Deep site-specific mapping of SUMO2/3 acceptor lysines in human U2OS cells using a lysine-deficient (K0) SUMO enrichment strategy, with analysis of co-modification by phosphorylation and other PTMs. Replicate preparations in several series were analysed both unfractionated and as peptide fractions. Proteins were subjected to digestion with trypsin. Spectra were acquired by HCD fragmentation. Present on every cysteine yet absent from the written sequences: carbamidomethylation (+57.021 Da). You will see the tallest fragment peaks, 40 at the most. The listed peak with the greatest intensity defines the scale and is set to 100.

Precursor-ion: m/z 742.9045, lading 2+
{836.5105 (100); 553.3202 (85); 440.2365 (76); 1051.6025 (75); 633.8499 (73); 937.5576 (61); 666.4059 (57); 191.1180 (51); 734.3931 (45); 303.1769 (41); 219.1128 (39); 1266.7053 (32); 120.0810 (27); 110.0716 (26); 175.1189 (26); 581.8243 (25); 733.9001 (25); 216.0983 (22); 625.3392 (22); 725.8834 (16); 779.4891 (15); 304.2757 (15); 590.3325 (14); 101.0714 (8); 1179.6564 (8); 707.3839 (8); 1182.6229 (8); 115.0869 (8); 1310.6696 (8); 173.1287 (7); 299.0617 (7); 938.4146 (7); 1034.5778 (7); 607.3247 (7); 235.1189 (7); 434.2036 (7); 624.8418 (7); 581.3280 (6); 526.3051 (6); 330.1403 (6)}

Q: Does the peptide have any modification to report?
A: None.

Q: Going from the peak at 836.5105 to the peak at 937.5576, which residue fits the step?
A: The separation is 101.0471, consistent with threonine (T) at residue mass 101.0477.

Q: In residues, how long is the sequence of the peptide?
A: 13 amino acid residues.

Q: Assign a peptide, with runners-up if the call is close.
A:
1) AFSQNTGLILHQR | 0.99

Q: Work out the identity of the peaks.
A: y1 175.1189 | y2 303.1769 | y3 440.2365 | y4 553.3202 | y5 666.4059 | y6 779.4891 | y7 836.5105 | y8 937.5576 | y9 1051.6025 | y9++ 526.3051 | y10 1179.6564 | y10++ 590.3325 | y11++ 633.8499 | y12++ 707.3839 | b2 219.1128 | b4 434.2036 | b11 1182.6229 | y9-NH3 1034.5778 | y10-H2O++ 581.3280 | y10-NH3++ 581.8243 | y11-H2O++ 624.8418 | y11-NH3++ 625.3392 | a2 191.1180 | parent-H2O++ 733.9001 | parent-NH3++ 734.3931 | internal SQ 216.0983 | internal SQN 330.1403 | immonium Q 101.0714 | immonium H 110.0716 | immonium F 120.0810

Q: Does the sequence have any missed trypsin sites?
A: Zero missed sites.

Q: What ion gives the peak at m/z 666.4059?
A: The signal at m/z 666.4059 is annotated y5: the last 5 residues (ILHQR), charge 1+.

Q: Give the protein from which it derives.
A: Zinc finger protein with KRAB and SCAN domains 8 (ZKSCAN8, Q15776), residues 386 to 398.

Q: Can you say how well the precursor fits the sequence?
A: Calc. m/z 742.9021, error +3.3 ppm.